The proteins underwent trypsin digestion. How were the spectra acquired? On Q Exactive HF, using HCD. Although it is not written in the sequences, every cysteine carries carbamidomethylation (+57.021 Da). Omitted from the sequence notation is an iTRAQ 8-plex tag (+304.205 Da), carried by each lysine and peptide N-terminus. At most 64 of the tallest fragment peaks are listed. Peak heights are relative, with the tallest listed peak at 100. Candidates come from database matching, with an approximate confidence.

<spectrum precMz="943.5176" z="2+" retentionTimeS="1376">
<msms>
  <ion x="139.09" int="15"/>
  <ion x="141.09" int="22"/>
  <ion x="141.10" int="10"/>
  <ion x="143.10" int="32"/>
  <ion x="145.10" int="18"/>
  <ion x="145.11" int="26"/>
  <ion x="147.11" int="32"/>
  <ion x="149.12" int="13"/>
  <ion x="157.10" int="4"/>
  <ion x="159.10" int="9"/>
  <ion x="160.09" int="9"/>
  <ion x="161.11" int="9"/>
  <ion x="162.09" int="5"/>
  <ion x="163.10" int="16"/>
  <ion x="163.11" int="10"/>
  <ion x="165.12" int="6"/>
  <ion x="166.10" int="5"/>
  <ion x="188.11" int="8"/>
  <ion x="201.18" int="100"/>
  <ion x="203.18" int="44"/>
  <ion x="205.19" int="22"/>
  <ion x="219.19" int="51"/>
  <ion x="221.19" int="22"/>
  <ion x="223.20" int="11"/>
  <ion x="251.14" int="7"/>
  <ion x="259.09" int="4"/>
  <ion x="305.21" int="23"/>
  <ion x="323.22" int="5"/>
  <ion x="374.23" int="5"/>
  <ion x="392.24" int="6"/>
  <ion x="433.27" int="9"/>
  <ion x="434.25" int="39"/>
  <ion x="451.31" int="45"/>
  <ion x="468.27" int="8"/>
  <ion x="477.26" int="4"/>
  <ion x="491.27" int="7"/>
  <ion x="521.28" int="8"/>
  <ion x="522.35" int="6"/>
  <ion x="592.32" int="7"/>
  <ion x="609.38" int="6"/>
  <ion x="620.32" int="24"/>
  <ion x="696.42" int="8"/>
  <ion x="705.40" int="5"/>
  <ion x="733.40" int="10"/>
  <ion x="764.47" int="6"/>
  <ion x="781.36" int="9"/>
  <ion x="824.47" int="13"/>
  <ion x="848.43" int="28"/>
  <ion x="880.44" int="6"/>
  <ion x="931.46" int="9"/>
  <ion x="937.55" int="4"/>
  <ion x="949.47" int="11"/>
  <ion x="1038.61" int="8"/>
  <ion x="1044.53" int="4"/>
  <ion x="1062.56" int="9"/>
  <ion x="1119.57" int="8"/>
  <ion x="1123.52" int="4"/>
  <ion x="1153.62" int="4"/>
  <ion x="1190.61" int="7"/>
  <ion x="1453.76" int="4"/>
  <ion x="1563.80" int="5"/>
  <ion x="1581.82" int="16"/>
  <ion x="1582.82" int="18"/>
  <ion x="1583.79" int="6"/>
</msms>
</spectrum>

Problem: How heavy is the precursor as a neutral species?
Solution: In daltons, 1885.021, from (m/z − 1.00728) × 2.

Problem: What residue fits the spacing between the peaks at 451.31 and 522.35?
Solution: The gap amounts to 71.04; the matching residue is alanine (A) at residue mass 71.04.

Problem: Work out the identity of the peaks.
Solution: 451.31: y1, 434.25: b1, 848.43: b5, 620.32: b3, 305.21: whole tag, 824.47: y6, 949.47: b6, 733.40: b4, 931.46: b6-18, 1062.56: b7, 696.42: y4, 1038.61: y8, 1119.57: b8, 491.27: b2, 1190.61: b9, 592.32: a3, 609.38: y3, 522.35: y2, 937.55: y7, 1153.62: y9

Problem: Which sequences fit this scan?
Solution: EGELDTLGASSAK
Estimated confidence: confident, 99%
Close rivals: n/a